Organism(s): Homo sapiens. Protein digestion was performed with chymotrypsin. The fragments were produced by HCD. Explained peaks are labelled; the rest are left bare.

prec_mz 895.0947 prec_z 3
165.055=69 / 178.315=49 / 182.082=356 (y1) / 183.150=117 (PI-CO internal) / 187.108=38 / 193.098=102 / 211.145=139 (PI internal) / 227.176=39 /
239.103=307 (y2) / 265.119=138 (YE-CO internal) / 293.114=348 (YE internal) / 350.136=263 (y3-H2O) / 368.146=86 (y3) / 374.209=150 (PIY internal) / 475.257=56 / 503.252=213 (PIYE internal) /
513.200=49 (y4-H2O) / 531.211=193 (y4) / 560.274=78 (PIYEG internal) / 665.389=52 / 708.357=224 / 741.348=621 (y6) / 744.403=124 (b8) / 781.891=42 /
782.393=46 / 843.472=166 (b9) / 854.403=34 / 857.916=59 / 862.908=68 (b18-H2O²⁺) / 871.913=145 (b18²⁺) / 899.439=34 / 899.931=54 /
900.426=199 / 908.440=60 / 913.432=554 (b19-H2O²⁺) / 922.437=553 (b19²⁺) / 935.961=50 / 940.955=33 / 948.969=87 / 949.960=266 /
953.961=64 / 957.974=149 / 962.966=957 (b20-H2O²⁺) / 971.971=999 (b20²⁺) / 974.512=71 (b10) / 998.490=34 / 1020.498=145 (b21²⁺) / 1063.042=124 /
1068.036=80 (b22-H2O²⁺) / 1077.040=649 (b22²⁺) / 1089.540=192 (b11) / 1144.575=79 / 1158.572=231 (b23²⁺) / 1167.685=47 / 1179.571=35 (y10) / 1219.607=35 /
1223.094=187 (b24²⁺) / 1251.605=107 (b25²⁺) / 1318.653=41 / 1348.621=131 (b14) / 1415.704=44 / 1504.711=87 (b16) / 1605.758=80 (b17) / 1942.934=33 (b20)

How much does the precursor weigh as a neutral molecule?
2682.262 Da, the result of (m/z minus 1.00728) times 3.

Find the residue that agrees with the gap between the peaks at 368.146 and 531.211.
The step is 163.065; tyrosine (Y) has residue mass 163.063 and matches it.

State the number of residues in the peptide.
26 residues.

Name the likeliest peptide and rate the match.
ASGRTTGIVMDSGDGVTHTVPIYEGY (confidence 99%)